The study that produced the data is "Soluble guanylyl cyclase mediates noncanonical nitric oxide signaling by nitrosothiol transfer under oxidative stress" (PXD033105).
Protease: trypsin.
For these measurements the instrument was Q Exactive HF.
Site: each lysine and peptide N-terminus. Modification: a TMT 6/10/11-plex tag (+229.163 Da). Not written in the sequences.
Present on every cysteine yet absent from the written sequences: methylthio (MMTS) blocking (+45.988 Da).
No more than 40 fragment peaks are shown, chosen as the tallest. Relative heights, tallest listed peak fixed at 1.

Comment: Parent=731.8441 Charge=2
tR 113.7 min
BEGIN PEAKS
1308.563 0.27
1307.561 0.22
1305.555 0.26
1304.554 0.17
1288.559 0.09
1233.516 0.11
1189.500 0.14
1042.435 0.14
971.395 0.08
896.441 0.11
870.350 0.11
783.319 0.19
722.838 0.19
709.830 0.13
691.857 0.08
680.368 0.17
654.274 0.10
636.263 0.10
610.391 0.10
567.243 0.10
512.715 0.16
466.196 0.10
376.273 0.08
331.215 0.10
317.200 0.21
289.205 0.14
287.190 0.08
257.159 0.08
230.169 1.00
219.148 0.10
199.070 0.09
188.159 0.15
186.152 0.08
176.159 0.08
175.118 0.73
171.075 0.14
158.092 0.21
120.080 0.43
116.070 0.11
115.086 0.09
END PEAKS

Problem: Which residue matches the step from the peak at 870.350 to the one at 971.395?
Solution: Delta = 101.045; match: threonine (T) (residue mass 101.048).

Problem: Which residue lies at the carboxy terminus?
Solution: Arginine (R)

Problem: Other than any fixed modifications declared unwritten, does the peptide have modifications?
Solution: None to report.

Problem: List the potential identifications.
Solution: SCTSESTAFVR
Confidence: 99%

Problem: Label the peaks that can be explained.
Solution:
m/z 175.118: y1
m/z 680.368: y6
m/z 896.441: y8
m/z 317.200: b1
m/z 466.196: b2
m/z 567.243: b3
m/z 654.274: b4
m/z 783.319: b5
m/z 870.350: b6
m/z 971.395: b7
m/z 1042.435: b8
m/z 1189.500: b9
m/z 1288.559: b10
m/z 158.092: y1-NH3
m/z 257.159: y2-NH3
m/z 636.263: b4-H2O
m/z 289.205: a1
m/z 722.838: parent-H2O(2+)
m/z 120.080: imm F
m/z 230.169: tag ion